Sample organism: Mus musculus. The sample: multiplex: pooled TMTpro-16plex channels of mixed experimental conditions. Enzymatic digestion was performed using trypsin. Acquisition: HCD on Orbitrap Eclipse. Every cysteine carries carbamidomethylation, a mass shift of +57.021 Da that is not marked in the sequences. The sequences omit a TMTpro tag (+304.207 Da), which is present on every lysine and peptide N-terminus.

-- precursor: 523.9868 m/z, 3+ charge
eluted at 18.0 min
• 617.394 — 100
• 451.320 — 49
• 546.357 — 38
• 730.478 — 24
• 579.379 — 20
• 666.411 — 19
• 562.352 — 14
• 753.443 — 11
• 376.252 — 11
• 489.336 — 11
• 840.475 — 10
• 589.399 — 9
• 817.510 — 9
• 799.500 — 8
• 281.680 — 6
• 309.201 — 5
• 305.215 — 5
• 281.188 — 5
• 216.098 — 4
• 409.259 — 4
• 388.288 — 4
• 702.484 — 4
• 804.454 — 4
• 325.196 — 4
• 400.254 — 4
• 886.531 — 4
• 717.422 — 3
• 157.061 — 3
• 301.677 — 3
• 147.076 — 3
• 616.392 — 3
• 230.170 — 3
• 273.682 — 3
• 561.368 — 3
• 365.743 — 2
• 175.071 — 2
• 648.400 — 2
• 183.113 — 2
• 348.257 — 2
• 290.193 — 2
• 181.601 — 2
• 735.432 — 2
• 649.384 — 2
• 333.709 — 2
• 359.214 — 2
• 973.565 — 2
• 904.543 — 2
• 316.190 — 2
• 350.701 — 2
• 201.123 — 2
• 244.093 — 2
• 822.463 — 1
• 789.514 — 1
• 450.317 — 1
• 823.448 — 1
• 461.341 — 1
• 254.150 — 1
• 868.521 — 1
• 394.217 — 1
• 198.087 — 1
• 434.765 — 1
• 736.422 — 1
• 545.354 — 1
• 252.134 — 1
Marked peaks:
  617.394 b4+
  451.320 y1+
  546.357 b3+
  730.478 b5+
  579.379 y2+
  666.411 y3+
  562.352 y2-NH3+
  753.443 y4+
  376.252 b1+
  489.336 b2+
  840.475 y5+
  589.399 a4+
  817.510 b6+
  799.500 b6-H2O+
  281.680 y2-NH3++
  305.215 intact tag
  216.098 internal-SQ
  702.484 a5+
  325.196 y3-NH3++
  886.531 b7-H2O+
  157.061 internal-SS-H2O
  147.076 internal-SS-CO
  561.368 y2-H2O+
  175.071 internal-SS
  648.400 y3-H2O+
  183.113 internal-LS-H2O
  348.257 a1+
  290.193 y2++
  735.432 y4-H2O+
  649.384 y3-NH3+
  333.709 y3++
  973.565 b8-H2O+
  904.543 b7+
  201.123 internal-LS
  822.463 y5-H2O+
  789.514 a6+
  823.448 y5-NH3+
  461.341 a2+
  198.087 internal-SQ-H2O
  736.422 y4-NH3+
Rank 1: AIGALSSSQK
Confidence: 99%
Could also be: none
Modified residues: only the fixed ones
Chemical formula: C56[13C]14H122N14[15N]4O21
Bond coverage: 9 of 9
Neutral mass: 1568.939 Da
Order not fixed by the main ion series: none